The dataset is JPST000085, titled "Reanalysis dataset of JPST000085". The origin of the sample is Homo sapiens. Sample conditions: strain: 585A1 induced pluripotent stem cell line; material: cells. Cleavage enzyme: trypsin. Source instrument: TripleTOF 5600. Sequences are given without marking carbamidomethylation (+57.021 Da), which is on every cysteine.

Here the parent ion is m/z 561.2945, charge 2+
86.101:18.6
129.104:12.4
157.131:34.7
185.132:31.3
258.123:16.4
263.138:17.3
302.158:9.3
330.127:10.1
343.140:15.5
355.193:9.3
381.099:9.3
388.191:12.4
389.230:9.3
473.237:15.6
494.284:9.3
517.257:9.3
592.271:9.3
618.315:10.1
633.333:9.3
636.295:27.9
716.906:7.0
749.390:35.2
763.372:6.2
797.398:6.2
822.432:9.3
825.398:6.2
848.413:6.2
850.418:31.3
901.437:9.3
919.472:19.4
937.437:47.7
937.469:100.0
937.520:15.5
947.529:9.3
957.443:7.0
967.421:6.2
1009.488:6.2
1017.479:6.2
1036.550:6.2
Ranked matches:
1. AISTICSLEK | 0.90
PTMs: only the fixed ones; Calculated mass: 1120.5798 Da; Matched intensity: 49%; Bonds covered: 4 of 9; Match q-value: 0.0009; From protein: Anaphase-promoting complex subunit 7 (ANAPC7, Q9UJX3); Species: Homo sapiens; Measured neutral mass: 1120.574 Da; Order not shown by the fragments: A1-I2, C6-K10
Peak labels:
937.469: y_8
749.390: y_6
157.131: a_2
185.132: b_2
850.418: y_7
636.295: y_5
919.472: y_8-H2O
129.104: y_1-H2O
355.193: b_4-H2O
517.257: y_9-NH3 2+